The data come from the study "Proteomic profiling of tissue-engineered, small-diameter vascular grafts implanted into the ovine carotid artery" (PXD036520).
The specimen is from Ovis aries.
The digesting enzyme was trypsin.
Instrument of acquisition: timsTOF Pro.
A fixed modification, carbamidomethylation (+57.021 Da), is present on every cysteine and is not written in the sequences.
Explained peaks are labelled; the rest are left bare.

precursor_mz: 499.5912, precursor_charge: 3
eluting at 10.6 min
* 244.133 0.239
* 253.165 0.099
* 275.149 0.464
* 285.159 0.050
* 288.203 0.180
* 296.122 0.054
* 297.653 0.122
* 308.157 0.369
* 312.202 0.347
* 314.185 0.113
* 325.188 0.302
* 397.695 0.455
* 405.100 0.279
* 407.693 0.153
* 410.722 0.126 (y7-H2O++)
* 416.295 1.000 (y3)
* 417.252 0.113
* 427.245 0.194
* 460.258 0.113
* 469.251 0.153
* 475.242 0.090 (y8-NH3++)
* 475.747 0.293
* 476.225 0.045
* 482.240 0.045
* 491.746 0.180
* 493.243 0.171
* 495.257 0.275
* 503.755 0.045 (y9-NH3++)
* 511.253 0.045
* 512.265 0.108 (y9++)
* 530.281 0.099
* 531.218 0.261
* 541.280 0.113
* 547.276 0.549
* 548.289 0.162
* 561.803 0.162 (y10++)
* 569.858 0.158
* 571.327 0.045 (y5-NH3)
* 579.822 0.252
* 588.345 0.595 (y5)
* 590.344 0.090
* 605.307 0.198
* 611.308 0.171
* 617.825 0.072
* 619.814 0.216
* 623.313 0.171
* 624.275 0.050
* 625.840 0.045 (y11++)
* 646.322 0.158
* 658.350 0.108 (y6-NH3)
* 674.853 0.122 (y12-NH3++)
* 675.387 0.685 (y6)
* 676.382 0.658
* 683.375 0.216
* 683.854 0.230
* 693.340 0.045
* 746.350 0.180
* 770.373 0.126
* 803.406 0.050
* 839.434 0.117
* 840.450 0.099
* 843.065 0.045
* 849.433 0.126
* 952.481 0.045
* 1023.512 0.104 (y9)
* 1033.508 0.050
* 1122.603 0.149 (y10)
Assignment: MDKVGQYSGDLRK
Certainty: high, 99%
Competing matches: none found
Elemental formula: C63H105N19O21S
Monoisotopic mass: 1495.7453 Da
Precursor mass error: +4.3 ppm
Backbone bonds with an ion: 6 of 12
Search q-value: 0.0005
Neutral mass: 1495.752 Da